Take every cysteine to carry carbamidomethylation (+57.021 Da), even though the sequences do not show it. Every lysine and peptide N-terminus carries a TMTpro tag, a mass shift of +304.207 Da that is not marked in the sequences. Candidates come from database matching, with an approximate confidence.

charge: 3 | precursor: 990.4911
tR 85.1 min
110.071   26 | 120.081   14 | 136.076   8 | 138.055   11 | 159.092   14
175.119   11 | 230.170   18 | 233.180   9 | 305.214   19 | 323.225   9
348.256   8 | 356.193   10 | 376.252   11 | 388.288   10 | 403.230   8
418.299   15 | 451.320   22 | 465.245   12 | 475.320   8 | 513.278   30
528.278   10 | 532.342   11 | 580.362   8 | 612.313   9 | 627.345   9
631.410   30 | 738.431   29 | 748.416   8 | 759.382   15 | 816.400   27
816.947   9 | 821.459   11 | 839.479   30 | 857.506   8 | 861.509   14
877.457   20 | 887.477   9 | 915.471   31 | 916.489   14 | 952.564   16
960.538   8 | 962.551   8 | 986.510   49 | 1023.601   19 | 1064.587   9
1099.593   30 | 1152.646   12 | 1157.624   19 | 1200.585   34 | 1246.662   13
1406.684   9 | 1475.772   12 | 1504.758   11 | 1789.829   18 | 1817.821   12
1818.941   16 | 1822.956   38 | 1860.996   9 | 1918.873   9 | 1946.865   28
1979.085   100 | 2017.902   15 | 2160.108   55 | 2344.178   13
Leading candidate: CFFGVALFCGCGHEALTGTEK - almost certain
Formula: C119[13C]14H203N29[15N]4O37S3 | Monoisotopic mass: 2968.4531 Da | Matched intensity: 42% | Peptide ends: one end was not made by the enzyme
Fragment ions: 451.320 y1, 580.362 y2, 738.431 y4, 839.479 y5, 952.564 y6, 1023.601 y7, 1152.646 y8, 465.245 b1, 612.313 b2, 759.382 b3, 816.400 b4, 915.471 b5, 986.510 b6, 1099.593 b7, 1246.662 b8, 1406.684 b9, 1817.821 b13, 1946.865 b14, 2017.902 b15, 887.477 a5, 1789.829 a13, 1918.873 a14, 110.071 imm. H, 120.081 imm. F, 305.214 whole tag

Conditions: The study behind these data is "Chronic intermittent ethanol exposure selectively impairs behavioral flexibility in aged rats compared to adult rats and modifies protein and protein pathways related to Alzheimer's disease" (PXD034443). The sample derives from Rattus norvegicus. Conditions of this sample: material: hippocampus; time: young adult (8 weeks old at start); tmt mix: ethanol gavage and water gavage rats; fraction: 17. The digesting enzyme was trypsin. Source instrument: Q Exactive HF.